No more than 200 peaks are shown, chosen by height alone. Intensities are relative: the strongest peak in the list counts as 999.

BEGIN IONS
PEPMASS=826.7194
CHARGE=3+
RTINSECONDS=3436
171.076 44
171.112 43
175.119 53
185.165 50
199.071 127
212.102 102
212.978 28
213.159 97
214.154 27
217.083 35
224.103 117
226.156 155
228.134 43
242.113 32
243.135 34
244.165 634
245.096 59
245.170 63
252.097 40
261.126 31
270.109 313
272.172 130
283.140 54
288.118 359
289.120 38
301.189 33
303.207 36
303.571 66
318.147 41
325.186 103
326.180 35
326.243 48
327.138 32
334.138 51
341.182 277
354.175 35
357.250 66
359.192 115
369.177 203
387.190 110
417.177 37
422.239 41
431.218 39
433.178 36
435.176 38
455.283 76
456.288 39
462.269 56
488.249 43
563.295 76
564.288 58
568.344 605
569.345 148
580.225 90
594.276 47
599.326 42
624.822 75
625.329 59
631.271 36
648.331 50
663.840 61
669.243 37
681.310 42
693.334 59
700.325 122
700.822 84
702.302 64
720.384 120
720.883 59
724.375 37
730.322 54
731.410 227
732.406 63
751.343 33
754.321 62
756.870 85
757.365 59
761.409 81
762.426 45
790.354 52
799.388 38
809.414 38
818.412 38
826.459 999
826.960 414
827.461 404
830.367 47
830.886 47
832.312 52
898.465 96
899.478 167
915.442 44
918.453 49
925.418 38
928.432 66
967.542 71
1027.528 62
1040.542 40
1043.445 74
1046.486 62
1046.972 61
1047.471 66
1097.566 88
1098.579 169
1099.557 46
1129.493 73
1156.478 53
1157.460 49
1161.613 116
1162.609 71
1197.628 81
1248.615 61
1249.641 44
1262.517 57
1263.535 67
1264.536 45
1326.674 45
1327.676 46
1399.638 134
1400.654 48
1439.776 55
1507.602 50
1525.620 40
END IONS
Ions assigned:
244.165	y(2)
568.344	y(5)
288.118	b(3)
270.109	b(3)-H2O
731.410	y(6)
369.177	b(4)-H2O
226.156	y(2)-H2O
569.345	y(5) iso1
1399.638	y(12)
199.071	b(2)-H2O
700.325	y(12) 2+
1161.613	y(10)
359.192	a(4)
387.190	b(4)
325.186	int. PNI
212.102	int. PN
756.870	y(13) 2+
700.822	y(12) 2+ iso1
624.822	y(11) 2+
967.542	y(8)
1162.609	y(10) iso1
357.250	y(3)
702.302	b(7)-H2O
245.170	y(2) iso1
1046.486	y(18) 2+
757.365	y(13) 2+ iso1
625.329	y(11) 2+ iso1
334.138	int. FDA
1400.654	y(12) iso1
915.442	y(16) 2+
228.134	int. NI
488.249	int. YPNI
171.112	int. AV
422.239	int. PNIP
318.147	int. AVM[+15.9949]
431.218	int. GHHV
289.120	b(3) iso1
433.178	int. DAVM[+15.9949]
631.271	b(6)-H2O
217.083	b(2)
261.126	int. M[+15.9949]I
Match: ESAVFDAVM[+15.9949]IC[+47.9847]SGHHVYPNIPK 90%
Chemical formula: C108H164N28O35S2; Calculated monoisotopic mass: 2477.1355 Da; Share of listed intensity explained: 43%; Bond coverage: 13 of 21; Protein's organism: Bos taurus; Precursor neutral mass: 2477.136 Da

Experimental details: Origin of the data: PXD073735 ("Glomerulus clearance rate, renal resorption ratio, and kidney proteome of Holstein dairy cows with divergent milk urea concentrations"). This one is from Bos taurus. Experimental condition: strain: German Holstein; material: kidney cortex and medulla; medium: total mixed ration, 15% crude protein. Proteins were proteolysed with trypsin. The instrument used was Q Exactive HF.